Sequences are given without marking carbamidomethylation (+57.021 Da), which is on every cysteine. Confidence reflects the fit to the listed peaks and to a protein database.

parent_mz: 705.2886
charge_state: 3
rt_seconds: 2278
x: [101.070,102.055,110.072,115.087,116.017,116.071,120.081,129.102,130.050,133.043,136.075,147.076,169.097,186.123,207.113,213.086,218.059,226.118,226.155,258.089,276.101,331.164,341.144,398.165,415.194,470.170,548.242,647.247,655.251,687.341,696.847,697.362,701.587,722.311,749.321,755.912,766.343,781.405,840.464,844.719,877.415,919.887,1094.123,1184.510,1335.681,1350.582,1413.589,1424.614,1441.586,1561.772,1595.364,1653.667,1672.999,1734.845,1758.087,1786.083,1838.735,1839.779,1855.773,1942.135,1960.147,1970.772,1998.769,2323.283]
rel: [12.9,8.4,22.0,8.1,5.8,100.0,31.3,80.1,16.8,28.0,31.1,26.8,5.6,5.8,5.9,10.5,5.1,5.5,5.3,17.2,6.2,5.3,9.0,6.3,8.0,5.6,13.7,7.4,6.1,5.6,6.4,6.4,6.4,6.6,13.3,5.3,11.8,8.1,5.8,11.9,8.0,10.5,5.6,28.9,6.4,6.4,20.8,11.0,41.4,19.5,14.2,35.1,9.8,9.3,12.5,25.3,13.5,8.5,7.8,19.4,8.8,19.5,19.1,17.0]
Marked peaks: 101.070 is imm(Q); 102.055 is imm(E); 116.071 is y1; 120.081 is imm(F); 133.043 is imm(C(cam)); 258.089 is y2-H2O; 276.101 is y2; 341.144 is PDQ internal; 398.165 is PDQG internal; 470.170 is PCPD internal; 548.242 is b4; 655.251 is y6-H2O; 749.321 is b6; 877.415 is b7; 919.887 is b15++; 1184.510 is b9; 1413.589 is a11; 1441.586 is b11; 1653.667 is b13; 1838.735 is b15; 1998.769 is b16
Putative peptide: RDFESNKCFPCPDQGCP [0.99]
Chemical formula: C87H128N26O30S3
Mass error: -0.6 ppm
Intensity explained: 45%
Backbone bonds with an ion: 8 of 16
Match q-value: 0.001
Protein's organism: Mus musculus
Measured neutral mass: 2112.844 Da
Order taken from the database: R1-E4, S5-N6, C8-F9, P10-C11, P12-D13, Q14-G15

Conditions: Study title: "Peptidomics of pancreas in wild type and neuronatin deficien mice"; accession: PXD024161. The analysed material came from Mus musculus. Sample details: material: pancreas; extract: peptides, guanidine HCl extraction and solid phase extraction, reduced and alkylated. No protease digestion was performed before the peptides were measured. Recorded on Q Exactive.